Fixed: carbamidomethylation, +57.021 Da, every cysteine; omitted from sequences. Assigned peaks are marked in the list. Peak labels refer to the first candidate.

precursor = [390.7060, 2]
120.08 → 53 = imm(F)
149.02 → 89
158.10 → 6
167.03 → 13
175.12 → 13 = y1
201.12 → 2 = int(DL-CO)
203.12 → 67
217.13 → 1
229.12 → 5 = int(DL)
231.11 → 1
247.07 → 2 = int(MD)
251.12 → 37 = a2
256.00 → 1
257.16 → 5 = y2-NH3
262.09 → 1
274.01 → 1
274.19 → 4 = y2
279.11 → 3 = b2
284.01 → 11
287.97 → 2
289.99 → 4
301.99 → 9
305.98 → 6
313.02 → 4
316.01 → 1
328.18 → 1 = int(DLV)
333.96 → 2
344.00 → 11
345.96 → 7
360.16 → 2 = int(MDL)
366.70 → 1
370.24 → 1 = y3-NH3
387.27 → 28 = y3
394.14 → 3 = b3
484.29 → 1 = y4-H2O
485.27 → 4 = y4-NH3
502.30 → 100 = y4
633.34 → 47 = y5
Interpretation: FMDLVR
Confidence: 99%
Lower-ranked matches: nothing close
Elemental formula: C35H57N9O9S | Mass error: -3.3 ppm | Species: Homo sapiens | Observed mass: 779.397 Da | Stretches of unproven order: none

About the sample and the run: Taxonomy: Homo sapiens. Digestion of the proteins employed trypsin. Precursors were fragmented using HCD.